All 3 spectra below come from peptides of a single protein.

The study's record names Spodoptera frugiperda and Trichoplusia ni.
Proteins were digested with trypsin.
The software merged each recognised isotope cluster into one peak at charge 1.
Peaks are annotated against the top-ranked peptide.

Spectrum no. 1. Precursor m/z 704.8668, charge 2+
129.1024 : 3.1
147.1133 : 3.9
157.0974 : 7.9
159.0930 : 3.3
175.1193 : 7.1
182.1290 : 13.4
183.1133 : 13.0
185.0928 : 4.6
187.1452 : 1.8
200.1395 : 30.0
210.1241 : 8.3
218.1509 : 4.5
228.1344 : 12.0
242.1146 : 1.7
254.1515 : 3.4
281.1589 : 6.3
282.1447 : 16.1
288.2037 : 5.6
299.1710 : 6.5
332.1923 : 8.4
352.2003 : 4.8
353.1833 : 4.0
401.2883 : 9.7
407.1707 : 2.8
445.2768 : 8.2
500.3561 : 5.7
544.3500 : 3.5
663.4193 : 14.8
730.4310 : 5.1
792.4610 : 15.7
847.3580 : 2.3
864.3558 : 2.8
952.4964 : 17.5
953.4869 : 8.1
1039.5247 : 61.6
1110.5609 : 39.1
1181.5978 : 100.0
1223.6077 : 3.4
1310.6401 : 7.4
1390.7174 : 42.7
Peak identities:
  1181.5978 y10
  1039.5247 y8
  1110.5609 y9
  200.1395 a2
  952.4964 y7
  282.1447 b3-NH3
  792.4610 y6
  663.4193 y5
  228.1344 b2
  401.2883 y3
  210.1241 b2-H2O
  175.1193 y1
  299.1710 b3
  281.1589 b3-H2O
  500.3561 y4
  288.2037 y2
  352.2003 b4-H2O
  353.1833 b4-NH3
Candidate: QVAASC(cam)EYVLLR (0.99)

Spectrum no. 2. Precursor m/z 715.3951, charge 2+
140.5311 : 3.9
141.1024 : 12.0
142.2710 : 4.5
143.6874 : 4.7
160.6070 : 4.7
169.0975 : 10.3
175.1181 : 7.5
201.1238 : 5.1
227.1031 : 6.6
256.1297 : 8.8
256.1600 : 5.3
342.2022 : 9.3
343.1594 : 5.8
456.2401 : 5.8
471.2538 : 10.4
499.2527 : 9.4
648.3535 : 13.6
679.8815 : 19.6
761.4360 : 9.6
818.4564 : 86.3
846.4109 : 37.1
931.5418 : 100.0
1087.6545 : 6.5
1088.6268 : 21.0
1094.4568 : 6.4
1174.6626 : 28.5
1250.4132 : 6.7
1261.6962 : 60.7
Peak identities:
  931.5418 y8
  818.4564 y7
  1261.6962 y12
  1174.6626 y11
  679.8815 y13++
  648.3535 y5
  141.1024 a2
  471.2538 a6
  169.0975 b2
  761.4360 y6
  499.2527 b6
  256.1297 b3
  175.1181 y1
  343.1594 b4
  201.1238 int(VT)
Candidate: APSSGVLGLVTC(cam)LR (0.99)

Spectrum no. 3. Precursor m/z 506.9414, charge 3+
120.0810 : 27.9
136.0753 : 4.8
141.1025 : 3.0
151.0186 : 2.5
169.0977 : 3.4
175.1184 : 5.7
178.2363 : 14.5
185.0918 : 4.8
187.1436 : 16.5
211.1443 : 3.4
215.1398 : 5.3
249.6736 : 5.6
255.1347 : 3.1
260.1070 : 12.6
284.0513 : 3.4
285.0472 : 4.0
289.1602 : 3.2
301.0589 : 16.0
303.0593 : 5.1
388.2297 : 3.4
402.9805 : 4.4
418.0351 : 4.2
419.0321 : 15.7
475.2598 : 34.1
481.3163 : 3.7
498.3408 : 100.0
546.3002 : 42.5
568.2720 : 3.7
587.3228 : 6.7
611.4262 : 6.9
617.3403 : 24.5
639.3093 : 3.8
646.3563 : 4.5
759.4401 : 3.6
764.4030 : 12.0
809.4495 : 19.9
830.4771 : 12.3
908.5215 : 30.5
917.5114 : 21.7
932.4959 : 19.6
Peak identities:
  546.3002 y5
  475.2598 y4
  120.0810 Imm-F
  617.3403 y6
  932.4959 y9
  187.1436 a2
  764.4030 y7
  587.3228 b5
  175.1184 y1
  215.1398 b2
  388.2297 y3
  289.1602 y2
Candidate: TLMQLPAFAASVNR (0.99)

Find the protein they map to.
Fatty acid synthase (LOC113498344, A0A7E5W0P0, Trichoplusia ni).